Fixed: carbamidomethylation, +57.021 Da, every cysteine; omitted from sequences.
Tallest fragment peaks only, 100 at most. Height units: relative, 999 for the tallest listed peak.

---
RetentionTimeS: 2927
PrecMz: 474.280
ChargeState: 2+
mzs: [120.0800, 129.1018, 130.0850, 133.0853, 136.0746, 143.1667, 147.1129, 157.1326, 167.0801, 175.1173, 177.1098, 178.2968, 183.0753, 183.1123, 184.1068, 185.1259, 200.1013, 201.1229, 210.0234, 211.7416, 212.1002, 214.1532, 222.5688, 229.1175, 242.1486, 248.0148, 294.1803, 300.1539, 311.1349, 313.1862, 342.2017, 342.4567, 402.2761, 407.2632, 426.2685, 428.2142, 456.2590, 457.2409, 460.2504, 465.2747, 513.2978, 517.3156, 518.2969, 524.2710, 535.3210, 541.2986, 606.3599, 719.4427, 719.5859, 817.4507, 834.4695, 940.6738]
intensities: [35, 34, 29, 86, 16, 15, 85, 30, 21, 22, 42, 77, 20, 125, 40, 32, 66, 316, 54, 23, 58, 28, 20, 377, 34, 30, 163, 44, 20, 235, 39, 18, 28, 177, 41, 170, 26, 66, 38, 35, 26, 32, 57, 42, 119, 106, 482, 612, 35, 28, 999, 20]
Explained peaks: 147.1129 y(1)+ +K, 294.1803 y(2)+ +F, 407.2632 y(3)+ +L, 535.3210 y(4)+ +Q, 606.3599 y(5)+ +A, 719.4427 y(6)+ +I, 834.4695 y(7)+ +D, 229.1175 b(2)+ +ID, 342.2017 b(3)+ +I, 541.2986 b(5)+ +AQ, 129.1018 y(1)-H2O+, 130.0850 y(1)-NH3+, 517.3156 y(4)-H2O+, 518.2969 y(4)-NH3+, 817.4507 y(7)-NH3+, 524.2710 b(5)-NH3+, 201.1229 a(2)+, 513.2978 a(5)+, 465.2747 precursor-H2O++, 157.1326 IA-CO internal, 185.1259 IA internal, 200.1013 AQ internal, 214.1532 QL-CO internal, 242.1486 QL internal, 300.1539 DIA internal, 313.1862 IAQ internal, 426.2685 IAQL internal, 428.2142 DIAQ internal, 460.2504 AQLF internal, 120.0800 immonium F
Interpretation: IDIAQLFK
Confidence in the match: 0.99
Mods: none
Formula: C45H74N10O12
Monoisotopic mass: 946.5488 Da
Share of listed intensity explained: 84%
Precursor neutral mass: 946.545 Da
Stretches of unproven order: none

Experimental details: The digest was prepared with trypsin. How were the spectra acquired? On LTQ Orbitrap Elite, using HCD.